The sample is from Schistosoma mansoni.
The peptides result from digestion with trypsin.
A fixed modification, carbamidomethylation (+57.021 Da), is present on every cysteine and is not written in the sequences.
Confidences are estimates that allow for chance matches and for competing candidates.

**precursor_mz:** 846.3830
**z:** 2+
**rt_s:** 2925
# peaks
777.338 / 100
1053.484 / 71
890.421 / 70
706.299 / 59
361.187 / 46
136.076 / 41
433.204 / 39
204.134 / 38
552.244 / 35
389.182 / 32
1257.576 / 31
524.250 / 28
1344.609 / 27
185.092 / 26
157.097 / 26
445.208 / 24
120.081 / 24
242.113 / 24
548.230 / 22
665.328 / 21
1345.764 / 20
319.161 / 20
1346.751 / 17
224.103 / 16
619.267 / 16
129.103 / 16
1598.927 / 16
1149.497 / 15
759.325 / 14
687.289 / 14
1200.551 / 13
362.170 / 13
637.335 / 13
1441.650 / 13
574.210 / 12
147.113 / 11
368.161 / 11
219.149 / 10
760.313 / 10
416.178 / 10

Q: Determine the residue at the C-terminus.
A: K, lysine.

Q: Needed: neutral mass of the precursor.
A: Subtract 1.00728 from the m/z and multiply the result by 2: 1690.751 Da.

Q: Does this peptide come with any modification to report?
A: Yes, this peptide carries deamidation on N14.

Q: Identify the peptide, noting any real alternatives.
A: YSPSGFYIASADNN[Deamidated]GK
Confidence: 0.99
Lower-ranked matches: none found

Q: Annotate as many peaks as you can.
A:
imm F 120.081
y_1-H2O 129.103
imm Y 136.076
y_1 147.113
int SP-CO 157.097
int SP 185.092
y_2 204.134
int PSG-H2O 224.103
int PSG 242.113
y_3 319.161
int GFY 368.161
int PSGF 389.182
y_4-NH3 416.178
y_4 433.204
y_5 548.230
int PSGFY 552.244
y_6 619.267
int PSGFYI 665.328
y_7 706.299
y_8-H2O 759.325
y_8-NH3 760.313
y_8 777.338
y_9 890.421
y_10 1053.484
y_11 1200.551
y_12 1257.576
y_13 1344.609
y_14 1441.650

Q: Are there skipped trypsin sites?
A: No site was missed.

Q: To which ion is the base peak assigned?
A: Ion: y_8. m/z: 777.338. Corresponds to the last 8 residues (ASADNNGK), charge 1+.